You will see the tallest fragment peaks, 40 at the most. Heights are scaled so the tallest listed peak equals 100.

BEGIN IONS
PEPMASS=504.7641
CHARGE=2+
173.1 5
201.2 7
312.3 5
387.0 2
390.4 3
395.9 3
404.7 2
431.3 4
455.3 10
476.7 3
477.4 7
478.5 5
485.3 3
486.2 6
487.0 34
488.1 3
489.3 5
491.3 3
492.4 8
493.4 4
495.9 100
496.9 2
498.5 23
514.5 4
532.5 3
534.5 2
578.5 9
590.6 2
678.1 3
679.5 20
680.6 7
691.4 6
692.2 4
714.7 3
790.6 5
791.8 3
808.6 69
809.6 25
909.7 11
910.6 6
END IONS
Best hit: VTETTSGSVK, secure
Modified residues: none
Formula: C41H73N11O18
Calculated monoisotopic mass: 1007.5135 Da
Bonds covered: 6 of 9
Measured neutral mass: 1007.514 Da
Peak annotations: b2 201.2 | b3-H2O 312.3 | y4 390.4 | b4 431.3 | y9²⁺ 455.3 | y5 477.4 | p-H2O²⁺ 495.9 | b5-H2O 514.5 | b5 532.5 | y6 578.5 | y7 679.5 | y7 M+1 680.6 | y8-H2O 790.6 | y8-H2O M+1 791.8 | y8 808.6 | y8 M+1 809.6 | y9 909.7 | y9 M+1 910.6

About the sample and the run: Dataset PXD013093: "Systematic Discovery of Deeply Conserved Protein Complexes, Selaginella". Organism: Selaginella moellendorffii. Recorded for this sample: run type: fraction series; material: green tissue; extract: native protein extract, size exclusion chromatography; fraction: SEC fraction 20. For digestion, trypsin was used. Recorded on Orbitrap Fusion Lumos. Fragment tolerance: 0.5 m/z.